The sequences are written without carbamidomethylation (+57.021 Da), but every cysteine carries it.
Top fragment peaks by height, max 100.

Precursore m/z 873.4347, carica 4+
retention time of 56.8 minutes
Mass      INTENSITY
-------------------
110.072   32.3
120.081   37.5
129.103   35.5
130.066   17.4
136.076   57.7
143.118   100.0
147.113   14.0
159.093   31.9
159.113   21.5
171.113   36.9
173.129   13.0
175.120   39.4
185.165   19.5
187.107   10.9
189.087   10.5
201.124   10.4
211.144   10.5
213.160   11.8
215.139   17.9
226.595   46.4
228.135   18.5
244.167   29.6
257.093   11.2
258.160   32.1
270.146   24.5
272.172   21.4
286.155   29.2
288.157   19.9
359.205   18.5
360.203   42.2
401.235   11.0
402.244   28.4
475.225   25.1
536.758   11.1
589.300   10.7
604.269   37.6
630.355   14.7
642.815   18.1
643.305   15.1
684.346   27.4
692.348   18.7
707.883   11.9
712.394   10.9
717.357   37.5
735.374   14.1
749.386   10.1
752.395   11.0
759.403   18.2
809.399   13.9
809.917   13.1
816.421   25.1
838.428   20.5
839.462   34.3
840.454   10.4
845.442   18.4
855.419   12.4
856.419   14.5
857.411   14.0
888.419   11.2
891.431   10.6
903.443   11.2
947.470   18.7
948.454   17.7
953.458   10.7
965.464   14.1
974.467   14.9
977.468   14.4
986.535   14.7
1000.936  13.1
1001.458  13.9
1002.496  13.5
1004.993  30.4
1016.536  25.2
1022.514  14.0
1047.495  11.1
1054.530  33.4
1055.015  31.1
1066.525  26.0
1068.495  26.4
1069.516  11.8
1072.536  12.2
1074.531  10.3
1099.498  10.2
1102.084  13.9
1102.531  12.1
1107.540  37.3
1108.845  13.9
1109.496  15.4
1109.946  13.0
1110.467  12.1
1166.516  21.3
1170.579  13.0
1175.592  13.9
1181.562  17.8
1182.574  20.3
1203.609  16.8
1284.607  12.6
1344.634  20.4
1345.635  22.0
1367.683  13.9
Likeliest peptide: AVGEDVIRNESNVVDFEDSGDKVTVVLEN[Deamidated]GQR
Probability correct: 95%
Alternatives: none
PTMs: deamidation on N29
Molecular formula: C146H236N42O57
Calculated monoisotopic mass: 3489.6859 Da
Cleavages seen: 17 of 31
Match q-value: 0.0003
Neutral mass: 3489.710 Da
Stretches of unproven order: A1-V2, E4-I7, N9-S11, F16-E17, D18-V23, T24-V25, G30-Q31
Matched peaks: {"y(1)": 175.120, "y(3)": 360.203, "y(4)": 475.225, "y(5)": 604.269, "y(6)": 717.357, "y(7)": 816.421, "y(9)": 1016.536, "y(15)^2": 809.399, "y(17)^2": 947.470, "y(18)^2": 1004.993, "y(19)^2": 1054.530, "y(30)^3": 1107.540, "b(2)": 171.113, "b(3)": 228.135, "b(7)": 684.346, "b(8)": 840.454, "b(11)": 1170.579, "b(12)": 1284.607, "b(12)^2": 642.815, "b(13)^2": 692.348, "y(2)-17": 286.155, "b(10)-17": 1066.525, "a(2)": 143.118, "immonium F": 120.081}

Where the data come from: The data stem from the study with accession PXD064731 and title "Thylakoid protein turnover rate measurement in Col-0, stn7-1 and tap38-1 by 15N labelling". Derived from Arabidopsis thaliana. The sample: strain: Col-0; genotype: wild type; treatment: 15N metabolic labelling. Proteins were digested with trypsin. These are HCD spectra acquired on Orbitrap Exploris 240.